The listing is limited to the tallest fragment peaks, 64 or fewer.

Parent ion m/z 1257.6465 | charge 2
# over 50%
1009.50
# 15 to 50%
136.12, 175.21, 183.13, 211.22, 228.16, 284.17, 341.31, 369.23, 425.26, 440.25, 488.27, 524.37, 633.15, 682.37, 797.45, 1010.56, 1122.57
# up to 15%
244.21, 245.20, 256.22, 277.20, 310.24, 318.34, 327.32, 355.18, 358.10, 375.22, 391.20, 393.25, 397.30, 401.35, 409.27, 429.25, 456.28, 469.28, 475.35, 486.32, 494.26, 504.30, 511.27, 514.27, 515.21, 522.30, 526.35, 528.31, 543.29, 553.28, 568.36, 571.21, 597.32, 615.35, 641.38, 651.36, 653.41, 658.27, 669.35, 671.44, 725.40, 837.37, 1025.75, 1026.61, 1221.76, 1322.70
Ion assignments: y(1) +R (175.21), y(3) +GH (369.23), y(4) +A (440.25), y(5) +I (553.28), y(6) +E (682.37), y(7) +D (797.45), y(9) +PD (1009.50), y(10) +I (1122.57), y(11) +V (1221.76), y(12) +T (1322.70), b(2) +LY (277.20), b(5) +SSA (522.30), b(6) +F (669.35), b(5)-H2O (504.30), b(6)-H2O (651.36), a(5) (494.26), a(6) (641.38), Imm-Y (136.12), y(9) 13C (1010.56)
Rank 1: LYSSAFPLVDVTVIPDDEIAGHR
P(correct): 0.99
Modified residues: none; Calculated mass: 2513.2802 Da; Precursor error: -0.7 ppm; Intensity explained: 41%; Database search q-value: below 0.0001; Observed mass: 2513.278 Da; Order not shown by the fragments: L1-Y2, S3-A5, P7-V11, P15-D16, G21-H22

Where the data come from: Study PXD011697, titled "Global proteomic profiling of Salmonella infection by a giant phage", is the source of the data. Sample conditions: organism: Salmonella enterica serovar Typhimurium; material: cells; medium: M9CA medium with glucose. The protease here was trypsin. Data acquired on Orbitrap Fusion Lumos. Fragment m/z values are accurate only to about 0.5.